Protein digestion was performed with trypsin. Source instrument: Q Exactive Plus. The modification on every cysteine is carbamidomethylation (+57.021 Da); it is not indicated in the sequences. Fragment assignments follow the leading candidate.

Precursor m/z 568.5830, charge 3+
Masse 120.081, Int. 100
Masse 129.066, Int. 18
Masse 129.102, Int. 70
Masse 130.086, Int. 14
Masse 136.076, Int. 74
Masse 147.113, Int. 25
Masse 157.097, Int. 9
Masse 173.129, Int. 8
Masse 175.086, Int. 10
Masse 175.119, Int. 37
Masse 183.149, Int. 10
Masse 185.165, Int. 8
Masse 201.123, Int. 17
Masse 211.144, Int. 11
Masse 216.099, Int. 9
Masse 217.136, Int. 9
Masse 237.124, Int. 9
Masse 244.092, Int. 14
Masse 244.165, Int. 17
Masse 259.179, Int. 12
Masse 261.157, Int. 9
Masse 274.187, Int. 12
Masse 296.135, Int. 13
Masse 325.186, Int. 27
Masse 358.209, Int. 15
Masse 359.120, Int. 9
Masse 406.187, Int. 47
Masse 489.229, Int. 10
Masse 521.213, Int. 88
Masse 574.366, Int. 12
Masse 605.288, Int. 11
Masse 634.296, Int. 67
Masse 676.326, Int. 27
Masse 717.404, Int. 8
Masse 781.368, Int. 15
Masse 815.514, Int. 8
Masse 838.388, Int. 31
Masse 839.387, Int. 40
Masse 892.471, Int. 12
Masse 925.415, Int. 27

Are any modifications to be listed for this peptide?
No, there is none to report.

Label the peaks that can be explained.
{"120.081": "immonium F", "129.102": "a2", "136.076": "immonium Y", "157.097": "b2", "175.119": "y1", "216.099": "internal NE-CO", "244.092": "internal NE", "261.157": "internal FL", "359.120": "internal NED", "406.187": "y3", "521.213": "y4", "634.296": "y5", "781.368": "y6", "838.388": "y7", "925.415": "y8"}

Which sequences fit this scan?
1. GVNEDTYSGFLDCAR (99%)

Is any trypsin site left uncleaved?
No, none.

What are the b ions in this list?
b2.

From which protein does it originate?
Mitochondrial glutamate carrier 1 (Slc25a22, Q9D6M3), residues 259 to 273.